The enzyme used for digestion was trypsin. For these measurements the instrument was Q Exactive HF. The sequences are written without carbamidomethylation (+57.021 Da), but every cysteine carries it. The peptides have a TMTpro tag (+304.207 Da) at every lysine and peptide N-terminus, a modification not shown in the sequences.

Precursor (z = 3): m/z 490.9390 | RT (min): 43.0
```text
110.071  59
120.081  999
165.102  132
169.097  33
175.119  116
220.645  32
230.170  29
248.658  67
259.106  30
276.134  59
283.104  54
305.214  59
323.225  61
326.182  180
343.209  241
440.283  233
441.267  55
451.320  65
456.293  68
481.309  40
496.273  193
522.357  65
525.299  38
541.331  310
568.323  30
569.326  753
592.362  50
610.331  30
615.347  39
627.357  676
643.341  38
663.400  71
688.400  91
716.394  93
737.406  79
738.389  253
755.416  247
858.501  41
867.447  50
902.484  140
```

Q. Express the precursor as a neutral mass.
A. The value is 1469.795 Da, the product of (m/z − 1.00728) and 3.

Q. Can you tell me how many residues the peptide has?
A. The peptide is 10 residues long.

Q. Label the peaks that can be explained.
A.
* 120.081 = F immonium
* 569.326 = b2
* 627.357 = y6
* 541.331 = a2
* 738.389 = y7-NH3
* 755.416 = y7
* 343.209 = y3
* 326.182 = y3-NH3
* 902.484 = y8
* 175.119 = y1
* 716.394 = b3
* 688.400 = a3
* 456.293 = y4
* 305.214 = tag ion
* 276.134 = int. FQ
* 169.097 = int. PA
* 610.331 = y6-NH3

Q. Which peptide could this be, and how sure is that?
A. TYFQGNLPAR
Posterior probability: 0.99

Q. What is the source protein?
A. 2-iminobutanoate/2-iminopropanoate deaminase (Rida, P52759), residues 98 to 107.

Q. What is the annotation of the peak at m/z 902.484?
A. The signal at m/z 902.484 corresponds to y8, namely the last 8 residues (FQGNLPAR), charge 1+.

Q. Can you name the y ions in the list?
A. y1, y3, y4, y6, y7 and y8.

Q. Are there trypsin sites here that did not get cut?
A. There are none.